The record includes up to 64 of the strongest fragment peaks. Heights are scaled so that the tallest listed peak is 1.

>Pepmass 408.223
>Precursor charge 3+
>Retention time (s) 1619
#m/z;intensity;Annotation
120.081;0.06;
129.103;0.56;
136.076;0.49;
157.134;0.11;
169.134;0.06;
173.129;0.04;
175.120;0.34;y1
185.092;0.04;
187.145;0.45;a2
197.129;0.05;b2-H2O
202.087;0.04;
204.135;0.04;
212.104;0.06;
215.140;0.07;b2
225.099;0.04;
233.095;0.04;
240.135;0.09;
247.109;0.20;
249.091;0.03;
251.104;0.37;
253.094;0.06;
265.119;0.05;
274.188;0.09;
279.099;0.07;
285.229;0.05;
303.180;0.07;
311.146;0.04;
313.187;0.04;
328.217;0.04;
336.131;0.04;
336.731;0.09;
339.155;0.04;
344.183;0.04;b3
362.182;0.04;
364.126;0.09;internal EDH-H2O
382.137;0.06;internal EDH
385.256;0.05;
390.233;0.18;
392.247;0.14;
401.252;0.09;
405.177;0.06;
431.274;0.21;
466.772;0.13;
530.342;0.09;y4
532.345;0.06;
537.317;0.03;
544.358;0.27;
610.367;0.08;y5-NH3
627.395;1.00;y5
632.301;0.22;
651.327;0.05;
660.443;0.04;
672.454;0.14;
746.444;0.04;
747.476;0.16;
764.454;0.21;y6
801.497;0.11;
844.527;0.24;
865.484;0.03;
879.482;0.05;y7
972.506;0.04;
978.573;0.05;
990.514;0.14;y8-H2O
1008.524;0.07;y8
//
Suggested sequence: TLEDHPNIKR, 99%
PTMs: none; Calculated monoisotopic mass: 1221.6466 Da; Matched intensity: 34%; Bond coverage: 6 of 9; Order not shown by the fragments: T1-L2, N7-K9

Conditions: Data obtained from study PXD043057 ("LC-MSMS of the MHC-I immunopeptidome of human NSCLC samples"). Species: Homo sapiens. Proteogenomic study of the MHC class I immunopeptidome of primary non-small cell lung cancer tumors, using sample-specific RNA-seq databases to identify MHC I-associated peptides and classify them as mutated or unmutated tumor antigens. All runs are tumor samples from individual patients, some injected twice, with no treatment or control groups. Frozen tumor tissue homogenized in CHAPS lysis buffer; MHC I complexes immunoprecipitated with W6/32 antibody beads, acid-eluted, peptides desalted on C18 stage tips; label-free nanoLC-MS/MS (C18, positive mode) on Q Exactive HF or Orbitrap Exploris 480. Sample details: material: lung tumor tissue; clinical group: non-small cell lung carcinoma; extract: MHC class I immunoprecipitation (W6/32), eluted peptides. The peptides were analyzed without enzymatic digestion.